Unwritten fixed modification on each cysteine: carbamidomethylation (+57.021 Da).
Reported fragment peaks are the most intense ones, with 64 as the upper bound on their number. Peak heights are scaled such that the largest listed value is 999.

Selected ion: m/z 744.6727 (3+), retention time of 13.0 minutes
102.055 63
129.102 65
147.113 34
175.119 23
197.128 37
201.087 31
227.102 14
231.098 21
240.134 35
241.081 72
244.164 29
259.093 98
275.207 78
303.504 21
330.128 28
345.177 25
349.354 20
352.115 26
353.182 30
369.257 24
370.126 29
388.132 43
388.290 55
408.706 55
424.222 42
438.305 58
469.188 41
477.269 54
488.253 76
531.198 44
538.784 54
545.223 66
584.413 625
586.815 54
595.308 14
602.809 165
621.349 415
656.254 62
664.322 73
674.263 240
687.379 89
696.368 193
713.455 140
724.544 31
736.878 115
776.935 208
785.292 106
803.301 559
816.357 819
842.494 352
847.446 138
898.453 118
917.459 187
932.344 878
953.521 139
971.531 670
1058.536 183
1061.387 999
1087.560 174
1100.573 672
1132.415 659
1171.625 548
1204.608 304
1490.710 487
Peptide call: KADDDEEEEAEEEEPVIKK
ID confidence: almost certain
PTMs: none
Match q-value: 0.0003
Source protein: RRM domain-containing protein (CHLRE_06g275100v5, A0A2K3DNK6)
Position in protein: 206-224
Precursor neutral mass: 2230.996 Da
What each peak is: 1061.387 (b9+) | 932.344 (b8+) | 1100.573 (y9+) | 971.531 (y8+) | 1132.415 (b10+) | 584.413 (y5+) | 803.301 (b7+) | 1171.625 (y10+) | 842.494 (y7+) | 674.263 (b6+) | 713.455 (y6+) | 953.521 (y8-H2O+) | 785.292 (b7-H2O+) | 259.093 (int(EE)) | 275.207 (y2+) | 241.081 (int(EE-H2O)) | 545.223 (b5+) | 129.102 (y1-H2O+) | 102.055 (immonium E) | 656.254 (b6-H2O+) | 438.305 (int(PVIK)) | 388.290 (y3+) | 477.269 (y8-H2O++) | 531.198 (b9++) | 388.132 (int(EEE)) | 197.128 (int(PV)) | 147.113 (y1+) | 201.087 (int(EA)) | 370.126 (int(EEE-H2O)) | 330.128 (int(EEA)) | 231.098 (int(EE-CO)) | 227.102 (int(EP))

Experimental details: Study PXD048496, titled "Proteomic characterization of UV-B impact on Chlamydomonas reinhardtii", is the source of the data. Taxonomy: Chlamydomonas reinhardtii. Experimental condition: material: cells, membrane-enriched pellet; treatment: control (UV-B blocked); time: 16 h; medium: High Salt Medium. Digested with trypsin. Instrument: Q Exactive HF.